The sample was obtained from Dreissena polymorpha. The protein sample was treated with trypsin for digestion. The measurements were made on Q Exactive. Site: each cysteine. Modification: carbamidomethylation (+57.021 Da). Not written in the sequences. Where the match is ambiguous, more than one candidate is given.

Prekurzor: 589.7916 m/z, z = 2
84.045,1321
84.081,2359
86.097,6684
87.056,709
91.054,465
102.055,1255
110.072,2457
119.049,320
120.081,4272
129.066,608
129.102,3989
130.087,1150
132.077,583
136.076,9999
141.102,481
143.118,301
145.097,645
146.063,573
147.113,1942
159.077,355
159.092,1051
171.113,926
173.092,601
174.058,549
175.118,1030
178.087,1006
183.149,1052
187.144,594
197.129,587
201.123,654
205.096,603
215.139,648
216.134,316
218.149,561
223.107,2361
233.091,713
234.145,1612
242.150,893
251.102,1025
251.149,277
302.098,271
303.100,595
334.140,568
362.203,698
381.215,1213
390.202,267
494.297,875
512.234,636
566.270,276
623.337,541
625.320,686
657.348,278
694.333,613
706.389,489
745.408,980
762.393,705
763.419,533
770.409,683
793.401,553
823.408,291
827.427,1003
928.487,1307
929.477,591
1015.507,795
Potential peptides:
* YSTGFELFSK (very strong)
Mods: none | Molecular formula: C56H79N11O17 | Calculated monoisotopic mass: 1177.5655 Da | Intensity explained: 65% | Bond coverage: 9 of 9 | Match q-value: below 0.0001 | Protein: Glutathione peroxidase (DPMN_064083, A0A9D4CBN2) | Position in protein: 50-59 | Taxon: Dreissena polymorpha | Neutral mass: 1177.569 Da
Identified fragments: {"84.045": "immonium E-18", "84.081": "immonium K-17", "86.097": "immonium L/I", "102.055": "immonium E", "120.081": "immonium F", "129.102": "y1-18", "130.087": "y1-17", "136.076": "immonium Y", "147.113": "y1", "159.077": "internal TG", "205.096": "internal GF", "216.134": "y2-18", "223.107": "a2", "233.091": "b2-18", "234.145": "y2", "251.102": "b2", "334.140": "b3-18", "381.215": "y3", "390.202": "internal FEL", "494.297": "y4", "623.337": "y5", "770.409": "y6", "827.427": "y7", "928.487": "y8", "1015.507": "y9"}